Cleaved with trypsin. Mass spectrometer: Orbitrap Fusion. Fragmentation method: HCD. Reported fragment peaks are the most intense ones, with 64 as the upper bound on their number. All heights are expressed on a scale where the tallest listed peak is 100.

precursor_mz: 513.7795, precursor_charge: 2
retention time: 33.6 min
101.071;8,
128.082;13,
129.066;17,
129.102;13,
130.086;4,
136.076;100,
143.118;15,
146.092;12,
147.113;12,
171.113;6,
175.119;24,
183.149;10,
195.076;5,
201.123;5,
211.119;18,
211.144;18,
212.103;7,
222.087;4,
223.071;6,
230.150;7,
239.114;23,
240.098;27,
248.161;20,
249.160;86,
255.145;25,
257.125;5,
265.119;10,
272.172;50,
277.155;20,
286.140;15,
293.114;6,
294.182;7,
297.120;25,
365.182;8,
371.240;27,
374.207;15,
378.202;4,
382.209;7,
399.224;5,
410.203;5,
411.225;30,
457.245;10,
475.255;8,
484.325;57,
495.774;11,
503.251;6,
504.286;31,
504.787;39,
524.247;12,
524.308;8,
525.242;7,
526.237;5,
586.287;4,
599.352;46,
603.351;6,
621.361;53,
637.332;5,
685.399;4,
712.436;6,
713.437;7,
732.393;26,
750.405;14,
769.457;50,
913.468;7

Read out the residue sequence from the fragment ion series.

The 2+ precursor at m/z 513.7795 corresponds to a neutral mass of 1025.544 Da.

For the y series, read from the C-terminus and start from water plus a proton (19.018):
y1 147.113: +128.095 = K
y2 248.161: +101.048 = T
y3 411.225: +163.064 = Y
y4 524.308: +113.083 = L/I
y5 621.361: +97.053 = P
y6 750.405: +129.044 = E
y7 913.468: +163.063 = Y
Delta (MH+ - last y): 113.08 = L/I

b series, N-terminal end first, starting from the mass of a proton (1.007):
b2 277.155: +276.148 = a gap, perhaps L/I + Y
b4 503.251: +226.096 = a gap, perhaps E + P

The match is the peptide LYEPLYTK. Its calculated mass is 1025.543 Da. The ladders do not distinguish L from I.

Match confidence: confident, 99%
Annotated peaks: y1-H2O = 129.102, y1-NH3 = 130.086, imm Y = 136.076, y1 = 147.113, y2-H2O = 230.150, y2 = 248.161, a2 = 249.160, b2 = 277.155, PLY internal = 374.207, a3 = 378.202, y3 = 411.225, a4 = 475.255, b4 = 503.251, y4 = 524.308, y5-H2O = 603.351, y5 = 621.361, y6-H2O = 732.393, y6 = 750.405, y7 = 913.468